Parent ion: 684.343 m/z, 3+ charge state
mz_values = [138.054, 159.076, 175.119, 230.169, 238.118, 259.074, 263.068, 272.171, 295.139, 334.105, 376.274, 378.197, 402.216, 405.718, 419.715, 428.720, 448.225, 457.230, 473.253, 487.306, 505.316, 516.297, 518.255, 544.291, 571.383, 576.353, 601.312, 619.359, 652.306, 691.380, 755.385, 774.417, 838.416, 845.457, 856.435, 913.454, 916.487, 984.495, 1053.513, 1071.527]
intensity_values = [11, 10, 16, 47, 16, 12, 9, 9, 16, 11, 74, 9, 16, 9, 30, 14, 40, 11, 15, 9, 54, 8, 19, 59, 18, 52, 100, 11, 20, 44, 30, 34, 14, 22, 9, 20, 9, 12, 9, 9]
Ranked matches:
* [TMT6plex]-GDAAGPGTGASAAM[Oxidation]DAEK[TMT6plex]	99%
Calculated monoisotopic mass: 2050.0043 Da; Bonds covered: 14 of 17; Stretches of unproven order: G1-D2, P6-G7
Explained peaks: {"376.274": "y1", "505.316": "y2", "576.353": "y3", "691.380": "y4", "838.416": "y5", "419.715": "y5++", "402.216": "b2", "473.253": "b3", "544.291": "b4", "601.312": "b5", "755.385": "b7", "856.435": "b8", "913.454": "b9", "984.495": "b10", "1071.527": "b11", "487.306": "y2-H2O", "774.417": "y5-CH4SO", "845.457": "y6-CH4SO", "916.487": "y7-CH4SO", "1053.513": "b11-H2O", "516.297": "a4", "159.076": "int. GT", "263.068": "int. M[Oxidation]D", "334.105": "int. AM[Oxidation]D", "230.169": "intact tag"}

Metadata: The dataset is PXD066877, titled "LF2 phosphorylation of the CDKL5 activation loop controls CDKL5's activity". The sample was sourced from Chlamydomonas reinhardtii. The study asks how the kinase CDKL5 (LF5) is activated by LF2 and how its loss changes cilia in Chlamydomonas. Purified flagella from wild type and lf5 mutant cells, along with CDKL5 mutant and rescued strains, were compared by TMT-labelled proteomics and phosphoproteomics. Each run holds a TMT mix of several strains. The sample: method: TMT 6-plex, Q Exactive Plus. Proteins were subjected to digestion with trypsin. Fragmentation type: HCD.